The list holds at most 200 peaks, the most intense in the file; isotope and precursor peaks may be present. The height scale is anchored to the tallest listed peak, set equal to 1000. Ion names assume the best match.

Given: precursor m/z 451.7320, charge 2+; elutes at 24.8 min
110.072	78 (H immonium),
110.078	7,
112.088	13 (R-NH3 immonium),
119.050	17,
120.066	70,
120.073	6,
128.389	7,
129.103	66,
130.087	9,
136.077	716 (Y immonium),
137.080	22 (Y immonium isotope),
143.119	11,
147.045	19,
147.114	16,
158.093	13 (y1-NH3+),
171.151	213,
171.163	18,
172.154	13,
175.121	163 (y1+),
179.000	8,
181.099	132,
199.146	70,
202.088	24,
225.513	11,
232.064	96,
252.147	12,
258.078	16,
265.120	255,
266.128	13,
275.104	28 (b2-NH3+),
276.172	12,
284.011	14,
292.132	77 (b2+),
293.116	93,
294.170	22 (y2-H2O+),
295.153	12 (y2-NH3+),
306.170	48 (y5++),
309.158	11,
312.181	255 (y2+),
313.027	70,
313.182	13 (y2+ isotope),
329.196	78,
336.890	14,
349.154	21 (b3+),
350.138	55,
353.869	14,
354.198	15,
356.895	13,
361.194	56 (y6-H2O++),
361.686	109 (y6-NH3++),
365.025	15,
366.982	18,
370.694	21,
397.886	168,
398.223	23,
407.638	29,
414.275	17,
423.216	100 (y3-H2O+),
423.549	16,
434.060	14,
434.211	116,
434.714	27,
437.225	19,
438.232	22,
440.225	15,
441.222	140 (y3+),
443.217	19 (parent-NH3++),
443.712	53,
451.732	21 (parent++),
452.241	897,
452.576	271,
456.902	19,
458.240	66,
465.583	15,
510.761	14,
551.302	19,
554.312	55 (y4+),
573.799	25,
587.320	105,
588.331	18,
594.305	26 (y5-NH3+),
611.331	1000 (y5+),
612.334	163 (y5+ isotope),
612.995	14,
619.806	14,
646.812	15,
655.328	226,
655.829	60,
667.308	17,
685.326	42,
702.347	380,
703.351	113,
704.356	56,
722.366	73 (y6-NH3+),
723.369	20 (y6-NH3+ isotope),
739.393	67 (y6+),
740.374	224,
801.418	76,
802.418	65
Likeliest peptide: YQGLEHR
Confidence: 0.99
Alternatives: nothing close
Chemical formula: C39H59N13O12
Intensity explained: 41%
Bond coverage: 6 of 6
Source protein: Tumor necrosis factor receptor superfamily member 13B (TNFRSF13B, O14836)
Taxon: Homo sapiens
Order taken from the database: none

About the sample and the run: Organism of origin: Homo sapiens. Proteins were cut into peptides with trypsin. The fragments were produced by HCD.